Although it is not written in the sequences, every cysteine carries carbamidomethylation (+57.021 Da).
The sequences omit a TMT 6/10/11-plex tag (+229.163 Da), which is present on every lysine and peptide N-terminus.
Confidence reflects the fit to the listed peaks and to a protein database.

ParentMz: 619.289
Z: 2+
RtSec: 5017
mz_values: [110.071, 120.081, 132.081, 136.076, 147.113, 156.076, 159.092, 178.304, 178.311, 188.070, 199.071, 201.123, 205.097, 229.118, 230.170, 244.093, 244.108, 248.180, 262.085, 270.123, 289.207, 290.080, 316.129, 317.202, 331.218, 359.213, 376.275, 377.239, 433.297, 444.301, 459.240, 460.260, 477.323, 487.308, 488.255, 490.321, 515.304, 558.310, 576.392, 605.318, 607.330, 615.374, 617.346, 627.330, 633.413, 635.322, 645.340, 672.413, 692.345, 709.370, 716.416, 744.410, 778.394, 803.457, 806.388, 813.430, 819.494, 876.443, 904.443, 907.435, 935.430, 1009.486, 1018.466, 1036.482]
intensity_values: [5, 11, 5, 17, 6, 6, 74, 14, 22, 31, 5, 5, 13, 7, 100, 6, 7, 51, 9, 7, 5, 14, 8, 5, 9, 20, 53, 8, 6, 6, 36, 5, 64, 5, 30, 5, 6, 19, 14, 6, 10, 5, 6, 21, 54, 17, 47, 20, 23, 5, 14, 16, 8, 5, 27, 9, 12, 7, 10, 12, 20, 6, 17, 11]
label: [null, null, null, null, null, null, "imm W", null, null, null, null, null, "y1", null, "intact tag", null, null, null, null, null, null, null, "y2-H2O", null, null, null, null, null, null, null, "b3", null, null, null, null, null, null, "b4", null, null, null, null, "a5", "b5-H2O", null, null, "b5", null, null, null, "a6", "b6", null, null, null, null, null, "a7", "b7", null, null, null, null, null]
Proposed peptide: GGDVSVCEW (99%)
PTMs: only the fixed ones
Chemical formula: C50[13C]4H81N12[15N]O18S
Backbone bonds with an ion: 6 of 8
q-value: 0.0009
Species: Mus musculus

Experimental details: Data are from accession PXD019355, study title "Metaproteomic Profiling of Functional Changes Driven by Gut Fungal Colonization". Organism of origin: Mus musculus. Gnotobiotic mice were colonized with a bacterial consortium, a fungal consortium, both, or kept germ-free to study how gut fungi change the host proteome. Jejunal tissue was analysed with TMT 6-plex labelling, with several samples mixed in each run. Jejunal tissue lysed by bead-beating, trypsin digested, TMT 6-plex labelled, C18 nanoLC 120 min gradient, Orbitrap Fusion Lumos with MS2 and MS3 (SPS) acquisition. Sample conditions: material: jejunal tissue. Digestion protease: trypsin. Measured on Orbitrap Fusion Lumos (HCD).